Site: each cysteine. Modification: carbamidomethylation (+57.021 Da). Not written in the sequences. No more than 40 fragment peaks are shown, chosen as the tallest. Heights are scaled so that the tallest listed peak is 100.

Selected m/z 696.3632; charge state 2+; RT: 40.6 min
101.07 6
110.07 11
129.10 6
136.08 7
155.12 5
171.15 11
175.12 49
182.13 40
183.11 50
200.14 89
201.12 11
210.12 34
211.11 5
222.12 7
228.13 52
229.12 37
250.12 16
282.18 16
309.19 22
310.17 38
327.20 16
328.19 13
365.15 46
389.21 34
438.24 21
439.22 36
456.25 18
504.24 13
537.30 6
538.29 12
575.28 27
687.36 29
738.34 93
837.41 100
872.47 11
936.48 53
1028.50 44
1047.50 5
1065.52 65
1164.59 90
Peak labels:
837.41	y7
738.34	y6
1164.59	y10
200.14	a2
1065.52	y9
936.48	y8
228.13	b2
175.12	y1
310.17	b3-NH3
229.12	int(VE)
439.22	b4-NH3
389.21	y3
210.12	b2-H2O
687.36	precursor-H2O++
575.28	y5
309.19	b3-H2O
438.24	b4-H2O
456.25	b4
327.20	b3
504.24	y4
328.19	int(VVE)
538.29	b5-NH3
201.12	int(VE-CO)
136.08	Y immonium
537.30	b5-H2O
101.07	a1
211.11	b2-NH3
1047.50	y9-H2O
Candidate: QVVEVVYADVDR
Probability correct: 99%
Molecular formula: C61H98N16O21; Theoretical neutral mass: 1390.7092 Da; Precursor error: +1.9 ppm; Intensity explained: 79%; Bond coverage: 9 of 11; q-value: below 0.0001; Source protein: Beta-lactamase class B (RAM_45375, A0A9R0P7A0); Protein positions: 222-233; Precursor neutral mass: 1390.712 Da; Residues the ladder does not order: Q1-V2, V10-D11

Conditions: In terms of species, the sample is from Amycolatopsis mediterranei S699. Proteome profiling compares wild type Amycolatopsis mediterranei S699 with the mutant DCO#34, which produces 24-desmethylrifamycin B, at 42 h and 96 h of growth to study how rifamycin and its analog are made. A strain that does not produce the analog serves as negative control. The digestion used trypsin. The data come from Q Exactive.